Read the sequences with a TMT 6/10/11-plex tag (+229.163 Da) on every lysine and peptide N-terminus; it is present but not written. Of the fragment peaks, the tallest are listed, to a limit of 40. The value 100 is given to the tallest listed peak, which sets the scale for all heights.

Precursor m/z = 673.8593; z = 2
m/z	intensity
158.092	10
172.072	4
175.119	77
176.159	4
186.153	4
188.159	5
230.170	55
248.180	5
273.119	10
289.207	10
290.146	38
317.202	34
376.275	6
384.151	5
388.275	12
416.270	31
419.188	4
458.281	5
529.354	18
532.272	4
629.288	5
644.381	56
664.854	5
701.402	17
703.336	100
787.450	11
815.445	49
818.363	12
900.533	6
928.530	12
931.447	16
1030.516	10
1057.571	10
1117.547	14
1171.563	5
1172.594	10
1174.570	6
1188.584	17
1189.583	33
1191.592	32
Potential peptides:
1. SVLDGNLEDR, probability 0.99
Mods: only the fixed ones
Formula: C53[13C]4H96N15[15N]O21
Precursor error: -0.0 ppm
Intensity explained: 81%
Protein: MTOR-associated protein MEAK7 (Dmel\CG5149, Q9VM22)
Organism: Drosophila melanogaster
Neutral mass: 1345.704 Da
Stretches of unproven order: none
Peak identities: 703.336 y6 | 175.119 y1 | 644.381 b4 | 230.170 cleaved tag | 815.445 b6 | 290.146 y2 | 317.202 b1 | 416.270 b2 | 529.354 b3 | 701.402 b5 | 931.447 y8 | 388.275 a2 | 928.530 b7 | 818.363 y7 | 787.450 a6 | 273.119 y2-17 | 1057.571 b8 | 1172.594 b9 | 1030.516 y9 | 289.207 a1 | 158.092 y1-17 | 900.533 a7 | 664.854 parent-18^2 | 629.288 y5-17 | 532.272 y4 | 419.188 y3 | 172.072 int. GN

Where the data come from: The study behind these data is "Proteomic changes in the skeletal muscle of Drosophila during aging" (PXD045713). The sample was taken from Drosophila melanogaster. Recorded for this sample: run type: fraction series; strain: w1118; material: thorax (skeletal muscle), male; mixed conditions: age 1 week and 8 weeks; fraction: 7. Proteolysis: trypsin. Spectra were acquired by HCD fragmentation; the instrument was Orbitrap Fusion.